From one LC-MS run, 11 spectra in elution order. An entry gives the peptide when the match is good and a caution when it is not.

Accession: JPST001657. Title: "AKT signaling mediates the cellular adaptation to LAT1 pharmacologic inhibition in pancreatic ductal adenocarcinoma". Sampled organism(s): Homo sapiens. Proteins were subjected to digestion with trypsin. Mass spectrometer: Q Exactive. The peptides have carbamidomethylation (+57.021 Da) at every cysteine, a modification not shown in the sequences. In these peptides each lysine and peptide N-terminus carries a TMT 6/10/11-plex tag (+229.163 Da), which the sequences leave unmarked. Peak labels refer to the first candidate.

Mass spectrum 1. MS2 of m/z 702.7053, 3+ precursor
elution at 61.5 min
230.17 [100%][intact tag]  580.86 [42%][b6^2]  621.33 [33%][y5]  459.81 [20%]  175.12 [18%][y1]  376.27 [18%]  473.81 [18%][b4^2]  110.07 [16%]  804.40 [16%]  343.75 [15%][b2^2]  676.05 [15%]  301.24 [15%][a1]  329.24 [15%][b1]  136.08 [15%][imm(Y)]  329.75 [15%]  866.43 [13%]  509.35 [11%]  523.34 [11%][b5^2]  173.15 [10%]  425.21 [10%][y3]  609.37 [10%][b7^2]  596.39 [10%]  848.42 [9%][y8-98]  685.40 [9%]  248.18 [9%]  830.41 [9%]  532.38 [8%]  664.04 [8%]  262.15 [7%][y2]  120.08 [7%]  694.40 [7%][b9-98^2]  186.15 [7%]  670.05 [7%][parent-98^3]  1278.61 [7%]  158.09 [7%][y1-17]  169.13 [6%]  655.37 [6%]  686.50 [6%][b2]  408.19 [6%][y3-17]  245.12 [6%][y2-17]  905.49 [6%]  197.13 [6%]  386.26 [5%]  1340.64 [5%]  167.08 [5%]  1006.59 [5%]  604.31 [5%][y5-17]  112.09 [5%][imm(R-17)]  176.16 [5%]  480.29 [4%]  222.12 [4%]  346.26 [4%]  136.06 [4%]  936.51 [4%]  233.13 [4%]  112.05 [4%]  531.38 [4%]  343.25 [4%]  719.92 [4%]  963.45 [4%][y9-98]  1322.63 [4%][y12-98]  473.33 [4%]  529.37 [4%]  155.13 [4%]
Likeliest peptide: VKPYVN(+0.98)GT(+79.97)SPVYSR - probable, 90%
Molecular formula: C87[13C]8H151N20[15N]2O29P; Intensity explained: 55%; Backbone bonds with an ion: 10 of 13

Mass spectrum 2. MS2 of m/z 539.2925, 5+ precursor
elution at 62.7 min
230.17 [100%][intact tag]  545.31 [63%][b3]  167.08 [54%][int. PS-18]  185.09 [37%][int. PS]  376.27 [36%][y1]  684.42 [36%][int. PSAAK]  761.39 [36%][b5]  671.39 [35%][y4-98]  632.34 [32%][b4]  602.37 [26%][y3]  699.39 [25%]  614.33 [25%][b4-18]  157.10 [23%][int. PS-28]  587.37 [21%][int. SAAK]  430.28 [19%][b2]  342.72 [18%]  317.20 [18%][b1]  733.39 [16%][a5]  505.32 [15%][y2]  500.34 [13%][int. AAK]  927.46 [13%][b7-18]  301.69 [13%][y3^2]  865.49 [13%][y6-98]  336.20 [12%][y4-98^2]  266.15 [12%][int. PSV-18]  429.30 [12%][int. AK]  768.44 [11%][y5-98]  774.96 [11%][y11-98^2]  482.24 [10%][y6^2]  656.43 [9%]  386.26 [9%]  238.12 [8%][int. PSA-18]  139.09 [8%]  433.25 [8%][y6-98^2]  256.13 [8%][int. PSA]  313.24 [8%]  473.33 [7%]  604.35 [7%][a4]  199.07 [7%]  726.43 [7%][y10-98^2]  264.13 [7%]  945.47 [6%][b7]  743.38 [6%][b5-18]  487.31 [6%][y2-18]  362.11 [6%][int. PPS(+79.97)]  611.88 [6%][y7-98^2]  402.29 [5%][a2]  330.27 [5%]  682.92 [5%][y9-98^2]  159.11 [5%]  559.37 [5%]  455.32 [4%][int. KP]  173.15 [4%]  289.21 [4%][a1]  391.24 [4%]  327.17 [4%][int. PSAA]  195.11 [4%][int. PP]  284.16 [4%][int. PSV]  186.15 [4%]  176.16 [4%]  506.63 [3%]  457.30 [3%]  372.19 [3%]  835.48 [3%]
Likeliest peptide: SLDSEPSVPSAAKPPS(+79.97)PEK with an M+2 precursor - secure, 99%
Molecular formula: C107[13C]12H196N24[15N]3O40P; Intensity explained: 85%; Backbone bonds with an ion: 10 of 18

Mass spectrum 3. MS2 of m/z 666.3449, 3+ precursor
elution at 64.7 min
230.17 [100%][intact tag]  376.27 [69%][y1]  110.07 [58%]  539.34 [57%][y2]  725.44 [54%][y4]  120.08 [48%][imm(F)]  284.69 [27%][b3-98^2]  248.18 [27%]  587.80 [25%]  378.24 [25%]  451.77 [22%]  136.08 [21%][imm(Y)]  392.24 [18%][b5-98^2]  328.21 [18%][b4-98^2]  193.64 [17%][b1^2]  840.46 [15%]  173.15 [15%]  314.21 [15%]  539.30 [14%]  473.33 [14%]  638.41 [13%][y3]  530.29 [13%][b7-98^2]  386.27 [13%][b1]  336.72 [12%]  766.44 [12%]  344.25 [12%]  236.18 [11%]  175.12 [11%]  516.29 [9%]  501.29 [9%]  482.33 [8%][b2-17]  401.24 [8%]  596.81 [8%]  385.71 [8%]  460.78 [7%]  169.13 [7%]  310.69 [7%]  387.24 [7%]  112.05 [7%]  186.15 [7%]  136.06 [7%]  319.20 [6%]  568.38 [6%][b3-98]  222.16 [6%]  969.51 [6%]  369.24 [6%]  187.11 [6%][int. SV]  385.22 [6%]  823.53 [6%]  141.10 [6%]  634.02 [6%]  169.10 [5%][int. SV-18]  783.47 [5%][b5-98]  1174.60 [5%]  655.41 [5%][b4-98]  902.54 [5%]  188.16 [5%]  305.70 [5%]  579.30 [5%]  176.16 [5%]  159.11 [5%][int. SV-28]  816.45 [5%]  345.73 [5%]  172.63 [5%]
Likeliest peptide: RLS(+79.97)SQFENSVYK with an M+1 precursor - favoured, 75%

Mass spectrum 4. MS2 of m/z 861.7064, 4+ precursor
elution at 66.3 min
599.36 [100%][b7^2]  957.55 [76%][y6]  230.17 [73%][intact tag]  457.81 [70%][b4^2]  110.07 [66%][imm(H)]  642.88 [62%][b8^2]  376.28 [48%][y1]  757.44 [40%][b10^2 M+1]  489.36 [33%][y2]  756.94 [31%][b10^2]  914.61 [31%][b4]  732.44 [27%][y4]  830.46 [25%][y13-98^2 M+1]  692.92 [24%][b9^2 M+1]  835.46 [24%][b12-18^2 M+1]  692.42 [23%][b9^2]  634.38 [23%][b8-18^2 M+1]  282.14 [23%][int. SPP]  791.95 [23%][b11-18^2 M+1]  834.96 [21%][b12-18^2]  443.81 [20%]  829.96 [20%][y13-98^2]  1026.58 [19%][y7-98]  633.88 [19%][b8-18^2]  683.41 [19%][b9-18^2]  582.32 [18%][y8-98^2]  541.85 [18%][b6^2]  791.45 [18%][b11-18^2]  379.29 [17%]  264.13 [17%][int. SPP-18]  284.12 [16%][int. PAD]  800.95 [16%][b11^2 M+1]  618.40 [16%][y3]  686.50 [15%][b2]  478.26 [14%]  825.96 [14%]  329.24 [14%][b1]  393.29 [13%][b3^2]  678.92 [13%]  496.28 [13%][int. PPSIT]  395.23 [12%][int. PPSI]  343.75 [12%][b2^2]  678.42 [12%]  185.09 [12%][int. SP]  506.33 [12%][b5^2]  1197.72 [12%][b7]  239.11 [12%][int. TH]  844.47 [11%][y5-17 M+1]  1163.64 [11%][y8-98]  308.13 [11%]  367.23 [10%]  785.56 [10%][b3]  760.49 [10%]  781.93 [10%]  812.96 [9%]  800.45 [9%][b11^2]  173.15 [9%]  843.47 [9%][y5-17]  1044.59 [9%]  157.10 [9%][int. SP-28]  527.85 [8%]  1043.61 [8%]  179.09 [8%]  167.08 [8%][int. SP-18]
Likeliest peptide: VKVEPADSVESSPPSITHS(+79.97)PQNELK with an M+1 precursor - probable, 90%
Molecular formula: C139[13C]12H248N34[15N]3O51P; Intensity explained: 87%; Backbone bonds with an ion: 16 of 24

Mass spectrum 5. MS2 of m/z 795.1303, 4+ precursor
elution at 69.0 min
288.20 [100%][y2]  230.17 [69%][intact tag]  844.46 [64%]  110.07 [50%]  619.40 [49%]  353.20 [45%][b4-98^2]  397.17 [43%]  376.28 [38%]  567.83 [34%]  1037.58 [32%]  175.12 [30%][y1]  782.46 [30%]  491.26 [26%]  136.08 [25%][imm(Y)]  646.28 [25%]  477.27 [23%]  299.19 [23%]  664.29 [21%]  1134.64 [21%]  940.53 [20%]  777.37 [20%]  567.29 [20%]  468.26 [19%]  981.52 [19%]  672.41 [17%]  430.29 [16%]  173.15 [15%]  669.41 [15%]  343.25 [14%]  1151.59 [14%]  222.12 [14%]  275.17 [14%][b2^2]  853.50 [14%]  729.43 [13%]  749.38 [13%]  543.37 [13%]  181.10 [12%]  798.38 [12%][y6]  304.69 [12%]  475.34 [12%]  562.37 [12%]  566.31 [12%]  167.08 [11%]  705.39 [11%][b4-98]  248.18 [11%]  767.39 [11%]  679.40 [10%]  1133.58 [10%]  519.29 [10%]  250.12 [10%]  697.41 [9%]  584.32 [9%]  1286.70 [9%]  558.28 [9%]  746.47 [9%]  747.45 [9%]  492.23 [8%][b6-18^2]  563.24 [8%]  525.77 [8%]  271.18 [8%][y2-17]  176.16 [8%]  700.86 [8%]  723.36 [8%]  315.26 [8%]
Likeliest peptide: YRSS(+79.97)PTVYNSPTDKEDYMTDLR with an M+1 precursor - uncertain, 45%; or YRSS(+79.97)PTVYN(+0.98)SPTDKEDYMTDLR - outside chance, 10%; or YRS(+79.97)SPTVYNSPTDKEDYMTDLR with an M+1 precursor - outside chance, 5%

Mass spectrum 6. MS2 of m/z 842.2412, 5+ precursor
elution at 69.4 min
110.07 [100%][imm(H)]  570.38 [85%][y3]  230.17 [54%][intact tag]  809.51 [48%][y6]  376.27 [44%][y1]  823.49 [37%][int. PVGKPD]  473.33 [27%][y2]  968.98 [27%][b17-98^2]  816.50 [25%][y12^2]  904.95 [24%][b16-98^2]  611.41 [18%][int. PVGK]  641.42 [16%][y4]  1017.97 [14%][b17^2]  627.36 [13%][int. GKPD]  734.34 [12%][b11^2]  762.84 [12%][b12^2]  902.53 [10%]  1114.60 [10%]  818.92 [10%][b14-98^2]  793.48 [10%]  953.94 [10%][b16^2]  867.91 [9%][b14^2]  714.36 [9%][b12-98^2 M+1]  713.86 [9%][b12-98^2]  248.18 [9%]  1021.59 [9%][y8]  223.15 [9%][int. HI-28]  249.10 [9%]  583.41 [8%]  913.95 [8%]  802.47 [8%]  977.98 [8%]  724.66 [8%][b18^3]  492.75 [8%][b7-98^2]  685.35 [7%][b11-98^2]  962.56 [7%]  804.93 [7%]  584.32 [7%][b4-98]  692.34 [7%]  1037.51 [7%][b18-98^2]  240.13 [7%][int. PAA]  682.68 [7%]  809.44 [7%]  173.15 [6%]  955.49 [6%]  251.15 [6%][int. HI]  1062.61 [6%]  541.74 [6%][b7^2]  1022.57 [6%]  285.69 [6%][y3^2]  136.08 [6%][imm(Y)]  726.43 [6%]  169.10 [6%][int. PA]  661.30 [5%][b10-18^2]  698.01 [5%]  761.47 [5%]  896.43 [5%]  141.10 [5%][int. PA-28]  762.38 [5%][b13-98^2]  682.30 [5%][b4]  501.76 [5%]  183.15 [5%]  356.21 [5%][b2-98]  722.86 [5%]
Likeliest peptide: GS(+79.97)IDREDGSLQGPIGN(+0.98)QHIYQPVGKPDPAAPPK - probable, 90%
Molecular formula: C174[13C]12H296N46[15N]3O59P; Intensity explained: 80%; Backbone bonds with an ion: 15 of 32

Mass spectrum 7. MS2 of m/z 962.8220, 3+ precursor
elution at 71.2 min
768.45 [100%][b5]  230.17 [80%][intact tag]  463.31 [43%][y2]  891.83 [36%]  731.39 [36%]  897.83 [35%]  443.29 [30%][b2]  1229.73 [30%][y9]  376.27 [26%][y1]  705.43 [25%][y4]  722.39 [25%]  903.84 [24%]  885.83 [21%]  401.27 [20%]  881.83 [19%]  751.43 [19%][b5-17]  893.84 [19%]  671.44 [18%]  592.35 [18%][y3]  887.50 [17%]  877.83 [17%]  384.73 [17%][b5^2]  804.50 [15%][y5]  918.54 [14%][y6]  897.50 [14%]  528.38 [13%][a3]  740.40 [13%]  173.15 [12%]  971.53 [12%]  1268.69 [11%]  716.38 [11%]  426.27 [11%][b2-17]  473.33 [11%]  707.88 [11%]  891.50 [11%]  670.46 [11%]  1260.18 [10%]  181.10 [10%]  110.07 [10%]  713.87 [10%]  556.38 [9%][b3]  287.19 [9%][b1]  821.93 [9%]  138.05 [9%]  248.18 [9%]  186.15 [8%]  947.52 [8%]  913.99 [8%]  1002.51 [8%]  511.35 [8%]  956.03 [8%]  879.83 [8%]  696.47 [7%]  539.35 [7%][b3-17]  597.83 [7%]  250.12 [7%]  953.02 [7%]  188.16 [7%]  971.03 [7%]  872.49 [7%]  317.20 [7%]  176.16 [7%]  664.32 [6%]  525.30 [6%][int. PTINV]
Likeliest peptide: GRLPN(+0.98)NS(+79.97)S(+79.97)RPSTPTINVLESK - probable, 90%
Molecular formula: C111[13C]8H204N32[15N]2O44P2; Intensity explained: 44%; Backbone bonds with an ion: 11 of 20

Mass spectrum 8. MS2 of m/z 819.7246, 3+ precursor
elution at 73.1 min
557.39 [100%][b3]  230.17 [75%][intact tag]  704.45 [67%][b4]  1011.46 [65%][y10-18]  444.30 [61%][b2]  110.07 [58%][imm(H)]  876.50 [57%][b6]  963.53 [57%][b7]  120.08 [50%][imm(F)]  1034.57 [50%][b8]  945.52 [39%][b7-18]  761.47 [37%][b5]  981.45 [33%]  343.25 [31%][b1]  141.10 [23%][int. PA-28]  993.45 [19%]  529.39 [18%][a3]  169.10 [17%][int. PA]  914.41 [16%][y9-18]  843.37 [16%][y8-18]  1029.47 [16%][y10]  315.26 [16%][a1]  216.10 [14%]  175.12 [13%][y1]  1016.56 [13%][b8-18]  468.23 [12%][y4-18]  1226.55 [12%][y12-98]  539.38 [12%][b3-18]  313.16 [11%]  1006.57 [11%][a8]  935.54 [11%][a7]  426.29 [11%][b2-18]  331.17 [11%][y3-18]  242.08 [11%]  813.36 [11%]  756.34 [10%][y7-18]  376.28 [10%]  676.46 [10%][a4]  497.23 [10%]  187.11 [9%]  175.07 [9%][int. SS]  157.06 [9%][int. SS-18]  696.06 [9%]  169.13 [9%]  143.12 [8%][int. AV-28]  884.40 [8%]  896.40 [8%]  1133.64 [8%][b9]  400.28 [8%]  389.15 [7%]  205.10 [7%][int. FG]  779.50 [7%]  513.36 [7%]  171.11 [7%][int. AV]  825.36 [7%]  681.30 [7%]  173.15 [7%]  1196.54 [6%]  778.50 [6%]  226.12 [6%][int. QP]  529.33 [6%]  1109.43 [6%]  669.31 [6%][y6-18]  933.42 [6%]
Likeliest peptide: LTIFGN(+0.98)SAVS(+79.97)QPASSSNHSSR - probable, 85%
Molecular formula: C97[13C]4H163N29[15N]O39P; Intensity explained: 81%; Backbone bonds with an ion: 11 of 20

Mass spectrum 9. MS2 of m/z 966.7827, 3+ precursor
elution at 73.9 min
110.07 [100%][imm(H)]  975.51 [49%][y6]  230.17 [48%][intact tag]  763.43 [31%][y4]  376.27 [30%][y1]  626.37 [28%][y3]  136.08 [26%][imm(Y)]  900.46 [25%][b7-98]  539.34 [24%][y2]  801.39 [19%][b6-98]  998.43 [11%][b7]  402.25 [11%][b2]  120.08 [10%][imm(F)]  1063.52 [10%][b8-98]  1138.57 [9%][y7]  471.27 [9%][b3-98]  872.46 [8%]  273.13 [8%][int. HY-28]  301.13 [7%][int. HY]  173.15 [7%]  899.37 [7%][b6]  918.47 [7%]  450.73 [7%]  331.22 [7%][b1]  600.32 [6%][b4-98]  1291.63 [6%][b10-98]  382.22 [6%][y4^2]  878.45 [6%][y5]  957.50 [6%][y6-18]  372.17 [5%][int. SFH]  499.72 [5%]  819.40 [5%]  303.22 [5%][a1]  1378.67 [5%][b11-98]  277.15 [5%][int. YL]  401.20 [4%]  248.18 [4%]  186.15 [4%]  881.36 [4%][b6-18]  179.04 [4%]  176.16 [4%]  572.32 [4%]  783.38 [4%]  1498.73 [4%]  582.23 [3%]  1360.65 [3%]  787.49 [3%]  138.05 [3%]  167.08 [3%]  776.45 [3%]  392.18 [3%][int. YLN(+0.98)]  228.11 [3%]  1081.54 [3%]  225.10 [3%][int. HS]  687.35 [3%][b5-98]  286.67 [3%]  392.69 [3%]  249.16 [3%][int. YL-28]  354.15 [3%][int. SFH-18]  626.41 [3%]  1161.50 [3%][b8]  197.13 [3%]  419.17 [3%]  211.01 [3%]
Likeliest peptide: TAS(+79.97)ESNVYLN(+0.98)SFHYPDHSYK - probable, 90%
Molecular formula: C122[13C]8H187N28[15N]2O43P; Intensity explained: 83%; Backbone bonds with an ion: 12 of 19

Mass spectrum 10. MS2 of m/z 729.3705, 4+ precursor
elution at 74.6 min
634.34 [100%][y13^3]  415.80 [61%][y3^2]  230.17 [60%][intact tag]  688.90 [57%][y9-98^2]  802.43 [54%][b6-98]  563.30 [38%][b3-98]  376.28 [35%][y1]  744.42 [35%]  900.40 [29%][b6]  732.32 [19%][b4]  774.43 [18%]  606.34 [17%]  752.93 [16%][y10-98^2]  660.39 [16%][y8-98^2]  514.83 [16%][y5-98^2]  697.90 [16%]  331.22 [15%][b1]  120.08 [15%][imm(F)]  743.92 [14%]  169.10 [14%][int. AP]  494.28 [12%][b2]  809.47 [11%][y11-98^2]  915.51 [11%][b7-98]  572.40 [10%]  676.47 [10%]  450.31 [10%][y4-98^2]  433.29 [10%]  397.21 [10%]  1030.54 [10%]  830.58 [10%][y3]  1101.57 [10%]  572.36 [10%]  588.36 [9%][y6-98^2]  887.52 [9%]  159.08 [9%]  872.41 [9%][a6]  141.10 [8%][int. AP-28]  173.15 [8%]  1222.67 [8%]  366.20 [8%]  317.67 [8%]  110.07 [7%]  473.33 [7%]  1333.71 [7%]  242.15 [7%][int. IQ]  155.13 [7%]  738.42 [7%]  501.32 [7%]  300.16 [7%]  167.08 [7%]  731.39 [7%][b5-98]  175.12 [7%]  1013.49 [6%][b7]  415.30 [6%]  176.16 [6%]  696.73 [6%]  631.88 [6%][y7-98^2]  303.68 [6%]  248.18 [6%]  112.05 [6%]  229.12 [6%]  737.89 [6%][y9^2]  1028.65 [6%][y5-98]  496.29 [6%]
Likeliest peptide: TYS(+79.97)APAINAIQGGSFES(+79.97)PKK with an M+1 precursor - secure, 98%
Molecular formula: C116[13C]12H206N27[15N]3O42P2; Intensity explained: 67%; Backbone bonds with an ion: 8 of 19

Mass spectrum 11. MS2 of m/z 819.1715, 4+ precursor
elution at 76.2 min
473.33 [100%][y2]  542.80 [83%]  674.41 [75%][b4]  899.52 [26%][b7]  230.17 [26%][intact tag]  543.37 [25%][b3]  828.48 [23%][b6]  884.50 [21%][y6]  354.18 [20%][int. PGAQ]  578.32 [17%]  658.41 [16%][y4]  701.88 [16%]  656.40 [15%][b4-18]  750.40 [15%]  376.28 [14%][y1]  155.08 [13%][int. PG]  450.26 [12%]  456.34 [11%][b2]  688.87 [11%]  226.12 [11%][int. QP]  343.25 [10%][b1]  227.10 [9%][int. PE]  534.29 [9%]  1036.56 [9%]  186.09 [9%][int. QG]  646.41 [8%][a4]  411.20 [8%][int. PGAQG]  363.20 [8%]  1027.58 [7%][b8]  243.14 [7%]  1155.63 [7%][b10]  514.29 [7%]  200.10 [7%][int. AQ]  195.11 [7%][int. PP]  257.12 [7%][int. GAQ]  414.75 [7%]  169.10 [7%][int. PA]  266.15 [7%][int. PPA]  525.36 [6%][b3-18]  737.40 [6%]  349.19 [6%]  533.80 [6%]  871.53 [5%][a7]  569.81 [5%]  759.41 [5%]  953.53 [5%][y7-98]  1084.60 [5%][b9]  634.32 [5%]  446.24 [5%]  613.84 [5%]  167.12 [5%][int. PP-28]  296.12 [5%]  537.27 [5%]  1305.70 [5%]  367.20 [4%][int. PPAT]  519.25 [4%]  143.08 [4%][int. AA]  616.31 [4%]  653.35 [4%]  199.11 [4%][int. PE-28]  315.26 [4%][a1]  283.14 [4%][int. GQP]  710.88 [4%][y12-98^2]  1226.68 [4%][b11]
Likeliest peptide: LLSMPGAQGAAAAGSEP(+15.99)PPATTS(+79.97)PEGQPK with an M+1 precursor - favoured, 75%; or LLSMPGAQGAAAAGSEPP(+15.99)PATTS(+79.97)PEGQPK with an M+1 precursor - outside chance, 10%; or LLSMPGAQGAAAAGSEPPP(+15.99)ATTS(+79.97)PEGQPK with an M+1 precursor - outside chance, 10%
The peaks do not settle the modification site.